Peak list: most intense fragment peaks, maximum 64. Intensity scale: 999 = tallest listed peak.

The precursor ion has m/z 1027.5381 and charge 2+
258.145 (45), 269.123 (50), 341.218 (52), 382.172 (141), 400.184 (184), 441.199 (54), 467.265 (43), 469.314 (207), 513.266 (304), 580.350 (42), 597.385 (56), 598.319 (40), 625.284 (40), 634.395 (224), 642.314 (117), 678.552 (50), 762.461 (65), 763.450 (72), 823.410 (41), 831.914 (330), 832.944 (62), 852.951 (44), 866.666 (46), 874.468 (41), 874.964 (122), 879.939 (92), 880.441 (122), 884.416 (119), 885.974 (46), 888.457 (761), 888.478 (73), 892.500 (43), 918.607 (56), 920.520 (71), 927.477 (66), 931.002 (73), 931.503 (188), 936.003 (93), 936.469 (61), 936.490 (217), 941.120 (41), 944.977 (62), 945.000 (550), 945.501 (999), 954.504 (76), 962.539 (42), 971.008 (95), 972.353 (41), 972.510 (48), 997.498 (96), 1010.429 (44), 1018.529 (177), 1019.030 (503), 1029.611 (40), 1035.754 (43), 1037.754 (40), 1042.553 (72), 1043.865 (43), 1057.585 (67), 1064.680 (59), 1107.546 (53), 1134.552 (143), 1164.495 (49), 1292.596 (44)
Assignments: 634.395 -> y5, 762.461 -> y6, 920.520 -> y8, 1057.585 -> y9, 971.008 -> y17++, 400.184 -> b4, 513.266 -> b5, 642.314 -> b6, 884.416 -> b8, 997.498 -> b9, 1134.552 -> b10, 831.914 -> b15++, 888.457 -> b16++, 945.000 -> b17++, 382.172 -> b4-H2O, 625.284 -> b6-NH3, 823.410 -> b15-NH3++, 879.939 -> b16-NH3++, 936.003 -> b17-H2O++, 936.490 -> b17-NH3++, 258.145 -> a3, 1018.529 -> parent-H2O++, 1019.030 -> parent-NH3++, 341.218 -> int(NLL), 469.314 -> int(KNLL), 880.441 -> b16-NH3++ 13C, 945.501 -> b17++ 13C
Top hit: [+42.0106]-AATNLENQLHSAQKNLLF
Certainty: very strong, 99%
Chemical formula: C90H144N26O29 | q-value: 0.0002 | Source protein: Coiled-coil domain-containing protein 92 (Ccdc92, Q8VDN4) | Location: 2-19 | Species: Mus musculus | Neutral mass: 2053.062 Da

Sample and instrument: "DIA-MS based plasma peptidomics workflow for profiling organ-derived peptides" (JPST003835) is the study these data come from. Organism(s): Mus musculus. Measurement was carried out with no protease digestion. MS/MS acquired on timsTOF HT.